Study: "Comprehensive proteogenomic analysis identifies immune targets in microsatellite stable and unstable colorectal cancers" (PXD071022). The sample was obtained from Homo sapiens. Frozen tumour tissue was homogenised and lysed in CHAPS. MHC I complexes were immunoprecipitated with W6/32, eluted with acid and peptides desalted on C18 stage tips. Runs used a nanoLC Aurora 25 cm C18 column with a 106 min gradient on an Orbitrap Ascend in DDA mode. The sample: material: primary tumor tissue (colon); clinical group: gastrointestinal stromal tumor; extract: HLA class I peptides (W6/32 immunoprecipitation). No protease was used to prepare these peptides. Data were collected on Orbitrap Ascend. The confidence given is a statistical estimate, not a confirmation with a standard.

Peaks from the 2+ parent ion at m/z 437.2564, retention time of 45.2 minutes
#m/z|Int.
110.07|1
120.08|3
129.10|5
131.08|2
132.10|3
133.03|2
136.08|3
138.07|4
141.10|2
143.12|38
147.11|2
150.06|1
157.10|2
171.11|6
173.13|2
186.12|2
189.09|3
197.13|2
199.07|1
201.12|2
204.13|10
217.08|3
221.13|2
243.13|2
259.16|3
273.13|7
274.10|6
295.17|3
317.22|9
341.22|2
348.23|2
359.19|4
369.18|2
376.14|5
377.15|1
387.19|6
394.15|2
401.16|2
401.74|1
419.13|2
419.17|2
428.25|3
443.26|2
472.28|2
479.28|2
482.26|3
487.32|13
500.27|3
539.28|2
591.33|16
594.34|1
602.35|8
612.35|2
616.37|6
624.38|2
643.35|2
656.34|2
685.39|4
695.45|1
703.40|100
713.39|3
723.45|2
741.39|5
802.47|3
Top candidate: AVSEGLLGK 99%
Elemental formula: C38H68N10O13
Share of listed intensity explained: 66%
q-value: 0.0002
Protein's organism: Homo sapiens
Observed mass: 872.498 Da
Order not fixed by the main ion series: G5-L6
Peak identities: 129.10 (y1-H2O); 143.12 (a2); 147.11 (y1); 171.11 (b2); 186.12 (y2-H2O); 189.09 (SE-CO internal); 199.07 (SE-H2O internal); 204.13 (y2); 217.08 (SE internal); 274.10 (SEG internal); 317.22 (y3); 341.22 (GLLG internal); 359.19 (a4); 369.18 (b4-H2O); 387.19 (b4); 401.74 (y8++); 428.25 (precursor-H2O++); 487.32 (y5); 539.28 (b6-H2O); 616.37 (y6); 685.39 (y7-H2O); 703.40 (y7); 802.47 (y8)